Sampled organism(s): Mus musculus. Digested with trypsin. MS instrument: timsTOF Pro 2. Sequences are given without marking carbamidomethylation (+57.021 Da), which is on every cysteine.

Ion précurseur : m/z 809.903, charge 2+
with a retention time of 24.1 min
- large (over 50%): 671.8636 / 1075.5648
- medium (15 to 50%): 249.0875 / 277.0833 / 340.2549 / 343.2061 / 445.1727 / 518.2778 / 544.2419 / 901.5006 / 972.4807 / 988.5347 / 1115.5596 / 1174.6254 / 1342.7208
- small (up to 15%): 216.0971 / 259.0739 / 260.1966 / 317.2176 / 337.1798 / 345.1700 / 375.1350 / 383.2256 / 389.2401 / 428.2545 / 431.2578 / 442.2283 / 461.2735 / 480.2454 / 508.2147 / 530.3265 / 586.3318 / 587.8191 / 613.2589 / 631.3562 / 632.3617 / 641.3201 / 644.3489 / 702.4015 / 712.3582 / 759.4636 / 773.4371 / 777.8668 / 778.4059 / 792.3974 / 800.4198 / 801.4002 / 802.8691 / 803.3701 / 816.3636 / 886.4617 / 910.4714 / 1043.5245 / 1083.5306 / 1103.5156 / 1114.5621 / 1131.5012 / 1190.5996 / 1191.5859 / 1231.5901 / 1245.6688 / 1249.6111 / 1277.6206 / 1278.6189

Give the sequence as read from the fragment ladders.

Precursor at m/z 809.903 and 2+, hence neutral mass 1617.791 Da.

Reading the y ions from the C-terminus, with water plus a proton (19.018) as the start:
y2 260.1966: +241.1788 = possibly K + L/I (order not shown)
y3 389.2401: +129.0435 = E
y4 518.2778: +129.0377 = E
y5 631.3562: +113.0784 = L/I
y6 702.4015: +71.0453 = A
y7 773.4371: +71.0356 = A
y8 901.5006: +128.0635 = Q
y9 988.5347: +87.0341 = S
y10 1075.5648: +87.0301 = S
y11 1174.6254: +99.0606 = V
y12 1245.6688: +71.0434 = A
y13 1342.7208: +97.0520 = P
Gap between the last y ion and the whole peptide (MH+): 276.08 = possibly E + M(+15.99) (order not shown)

b series, reading in from the N-terminus, initial value a proton (1.007):
b2 277.0833: +276.0760 = possibly E + M(+15.99) (order not shown)
b4 445.1727: +168.0894 = possibly A + P (order not shown)
b5 544.2419: +99.0692 = V

Sequence with mass gaps: [276.0760 Da]PAVSSQAALEE[241.1788 Da]. L = Leu or Ile.

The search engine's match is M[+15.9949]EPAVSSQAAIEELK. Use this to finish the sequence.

M[+15.9949]E accounts for the 276.0760 gap (calc. 276.078).
LK accounts for the 241.1788 gap (calc. 241.179).
The peptide's calculated mass is 1617.792 Da.

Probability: 99%
Explained peaks: 260.1966: y2; 389.2401: y3; 518.2778: y4; 631.3562: y5; 702.4015: y6; 773.4371: y7; 901.5006: y8; 988.5347: y9; 1075.5648: y10; 1174.6254: y11; 587.8191: y11^2; 1245.6688: y12; 1342.7208: y13; 671.8636: y13^2; 277.0833: b2; 445.1727: b4; 544.2419: b5; 259.0739: b2-H2O; 480.2454: b5-CH4SO; 613.2589: b6-H2O; 1083.5306: b11-H2O; 249.0875: a2; 801.4002: precursor-NH3^2; 216.0971: internal SQ; 442.2283: internal PAVSS
Likely also present: LLIYAASNQGSGVPAR [z=2] - 343.2061: y3; 586.3318: y6; 972.4807: y10; 1043.5245: y11; 1114.5621: y12; 1277.6206: y13